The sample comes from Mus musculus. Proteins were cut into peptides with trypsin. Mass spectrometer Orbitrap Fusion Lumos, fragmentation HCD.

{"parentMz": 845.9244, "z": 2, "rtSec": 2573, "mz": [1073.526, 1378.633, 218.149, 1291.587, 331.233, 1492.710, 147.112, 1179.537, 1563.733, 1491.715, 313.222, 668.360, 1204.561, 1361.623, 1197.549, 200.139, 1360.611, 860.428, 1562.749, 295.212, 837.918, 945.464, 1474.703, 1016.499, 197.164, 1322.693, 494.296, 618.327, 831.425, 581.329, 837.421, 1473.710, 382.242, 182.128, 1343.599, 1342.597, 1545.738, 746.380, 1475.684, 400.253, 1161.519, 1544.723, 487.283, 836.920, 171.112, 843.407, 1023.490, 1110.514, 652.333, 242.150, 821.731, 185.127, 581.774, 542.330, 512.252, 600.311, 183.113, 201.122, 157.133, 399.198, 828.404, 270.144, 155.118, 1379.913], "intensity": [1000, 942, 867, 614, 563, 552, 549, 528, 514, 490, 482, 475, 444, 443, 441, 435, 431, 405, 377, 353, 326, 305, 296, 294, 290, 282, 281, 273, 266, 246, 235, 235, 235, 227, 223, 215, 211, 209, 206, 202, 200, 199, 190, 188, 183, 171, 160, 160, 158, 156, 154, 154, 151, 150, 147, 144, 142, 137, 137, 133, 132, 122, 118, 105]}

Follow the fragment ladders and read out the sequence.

Precursor record: m/z 845.9244 | charge 2+ | neutral mass 1689.834 Da.

y series (read from the C-terminus; start 19.018, water plus a proton):
y1 147.112: +128.094 = K
y2 218.149: +71.037 = A
y3 331.233: +113.084 = L/I
y4 494.296: +163.063 = Y
y5 581.329: +87.033 = S
y6 668.360: +87.031 = S
y7 831.425: +163.065 = Y
y8 945.464: +114.039 = N
y9 1016.499: +71.035 = A
y10 1073.526: +57.027 = G
y11 1204.561: +131.035 = M
y12 1291.587: +87.026 = S
y13 1378.633: +87.046 = S
y14 1491.715: +113.082 = L/I
y15 1562.749: +71.034 = A
Final y -> MH+: 128.09 = K

b ions, from the N-terminus, starting at a proton (1.007):
b2 200.139: +199.132 = a gap, perhaps A + K
b3 313.222: +113.083 = L/I
b4 400.253: +87.031 = S
b5 487.283: +87.030 = S
b6 618.327: +131.044 = M
b ion 746.380: +128.053 = a gap, perhaps Q, or A + G
b ion 860.428: +114.048 = N
b ion 1023.490: +163.062 = Y
b ion 1110.514: +87.024 = S
b ion 1197.549: +87.035 = S
b ion 1360.611: +163.062 = Y
b ion 1473.710: +113.099 = L/I
What remains between the final b ion and the whole peptide (MH+, less water)? 199.12 = a gap, perhaps A + K

The peptide assignment is KALSSMGANYSSYLAK, for which the calculated mass is 1689.840 Da. The masses do not tell L from I, so that choice is not read from the ladders.

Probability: 0.99
Assignments: 147.112 = y1 | 157.133 = internal AL-CO | 182.128 = b2-H2O | 183.113 = b2-NH3 | 185.127 = internal AL | 200.139 = b2 | 201.122 = y2-NH3 | 218.149 = y2 | 295.212 = b3-H2O | 313.222 = b3 | 331.233 = y3 | 382.242 = b4-H2O | 400.253 = b4 | 487.283 = b5 | 494.296 = y4 | 512.252 = b10++ | 581.329 = y5 | 600.311 = b6-H2O | 618.327 = b6 | 668.360 = y6 | 746.380 = b8 | 831.425 = y7 | 836.920 = precursor-H2O++ | 837.421 = precursor-NH3++ | 837.918 = precursor-NH3++ isotope | 843.407 = b9-NH3 | 860.428 = b9 | 945.464 = y8 | 1016.499 = y9 | 1023.490 = b10 | 1073.526 = y10 | 1110.514 = b11 | 1179.537 = b12-H2O | 1197.549 = b12 | 1204.561 = y11 | 1291.587 = y12 | 1342.597 = b13-H2O | 1343.599 = b13-NH3 | 1360.611 = b13 | 1361.623 = y13-NH3 | 1378.633 = y13 | 1473.710 = b14 | 1474.703 = y14-NH3 | 1491.715 = y14 | 1492.710 = y14 isotope | 1544.723 = b15 | 1545.738 = y15-NH3 | 1562.749 = y15